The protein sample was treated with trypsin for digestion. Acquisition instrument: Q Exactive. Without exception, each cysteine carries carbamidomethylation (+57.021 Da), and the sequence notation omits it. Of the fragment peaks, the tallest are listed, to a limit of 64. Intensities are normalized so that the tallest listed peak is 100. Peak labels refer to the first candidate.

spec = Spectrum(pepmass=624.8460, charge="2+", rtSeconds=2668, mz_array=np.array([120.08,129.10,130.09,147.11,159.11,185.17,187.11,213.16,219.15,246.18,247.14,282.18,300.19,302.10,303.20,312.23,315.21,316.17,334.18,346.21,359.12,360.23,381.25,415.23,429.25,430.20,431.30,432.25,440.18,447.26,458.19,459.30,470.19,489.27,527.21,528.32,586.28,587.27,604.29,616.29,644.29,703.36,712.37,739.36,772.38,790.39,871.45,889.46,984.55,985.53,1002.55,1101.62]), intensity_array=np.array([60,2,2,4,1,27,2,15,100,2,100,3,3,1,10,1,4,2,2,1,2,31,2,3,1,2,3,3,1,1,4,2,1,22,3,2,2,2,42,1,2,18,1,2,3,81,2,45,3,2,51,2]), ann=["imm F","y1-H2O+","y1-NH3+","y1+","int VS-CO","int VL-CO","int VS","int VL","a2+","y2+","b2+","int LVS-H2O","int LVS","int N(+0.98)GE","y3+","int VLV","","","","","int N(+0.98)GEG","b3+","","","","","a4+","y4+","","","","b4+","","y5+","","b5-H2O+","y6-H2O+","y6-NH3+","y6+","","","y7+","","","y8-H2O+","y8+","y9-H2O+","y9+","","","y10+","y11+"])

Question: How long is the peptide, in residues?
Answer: A total of 12 residues.

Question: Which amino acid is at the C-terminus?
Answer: Lysine (K).

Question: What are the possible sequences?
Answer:
- FVLVSVN(+0.98)GEGVK - almost certain, 99%

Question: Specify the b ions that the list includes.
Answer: b2, b3 and b4.

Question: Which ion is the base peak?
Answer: m/z 219.15: a2+, the first 2 residues (FV), charge 1+, minus CO.

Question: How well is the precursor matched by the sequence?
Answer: A theoretical m/z of 624.8454 puts the error at +1.0 ppm.

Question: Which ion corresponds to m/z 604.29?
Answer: That's y6+ at m/z 604.29, in other words the last 6 residues (NGEGVK), charge 1+.